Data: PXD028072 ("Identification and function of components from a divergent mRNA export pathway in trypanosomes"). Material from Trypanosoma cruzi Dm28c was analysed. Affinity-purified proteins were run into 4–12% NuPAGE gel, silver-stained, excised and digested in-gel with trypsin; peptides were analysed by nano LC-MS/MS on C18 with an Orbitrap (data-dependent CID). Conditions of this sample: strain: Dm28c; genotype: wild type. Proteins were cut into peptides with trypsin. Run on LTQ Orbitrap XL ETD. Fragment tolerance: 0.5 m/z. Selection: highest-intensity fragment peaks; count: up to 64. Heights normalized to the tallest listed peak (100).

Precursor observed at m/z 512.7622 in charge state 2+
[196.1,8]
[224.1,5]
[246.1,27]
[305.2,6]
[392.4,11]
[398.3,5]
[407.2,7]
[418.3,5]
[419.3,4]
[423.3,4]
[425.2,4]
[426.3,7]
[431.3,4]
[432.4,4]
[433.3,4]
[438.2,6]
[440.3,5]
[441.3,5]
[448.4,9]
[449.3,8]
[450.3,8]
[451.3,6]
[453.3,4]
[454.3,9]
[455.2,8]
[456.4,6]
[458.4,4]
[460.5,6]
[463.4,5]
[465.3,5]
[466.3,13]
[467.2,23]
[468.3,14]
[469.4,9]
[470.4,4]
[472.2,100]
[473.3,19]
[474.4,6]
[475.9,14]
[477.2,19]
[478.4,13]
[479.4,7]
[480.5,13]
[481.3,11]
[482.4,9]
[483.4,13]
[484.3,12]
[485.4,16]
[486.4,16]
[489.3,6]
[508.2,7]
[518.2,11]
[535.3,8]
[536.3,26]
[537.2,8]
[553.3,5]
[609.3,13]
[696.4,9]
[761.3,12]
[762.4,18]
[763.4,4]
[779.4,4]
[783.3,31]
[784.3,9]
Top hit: QLSSHPEAR
Confidence: 0.99
Calculated monoisotopic mass: 1023.5098 Da
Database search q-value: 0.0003
Species: Trypanosoma cruzi
Neutral mass: 1023.510 Da
Stretches of unproven order: Q1-L2, P6-E7, A8-R9
Annotation: 224.1 [b2-H2O]; 246.1 [y2]; 392.4 [y7++]; 398.3 [b4-H2O]; 454.3 [y4-H2O]; 472.2 [y4]; 473.3 [y4 M+1]; 535.3 [b5-H2O]; 536.3 [b5-NH3]; 537.2 [b5-NH3 M+1]; 553.3 [b5]; 609.3 [y5]; 696.4 [y6]; 761.3 [b7-H2O]; 762.4 [b7-NH3]; 763.4 [b7-NH3 M+1]; 779.4 [b7]; 783.3 [y7]; 784.3 [y7 M+1]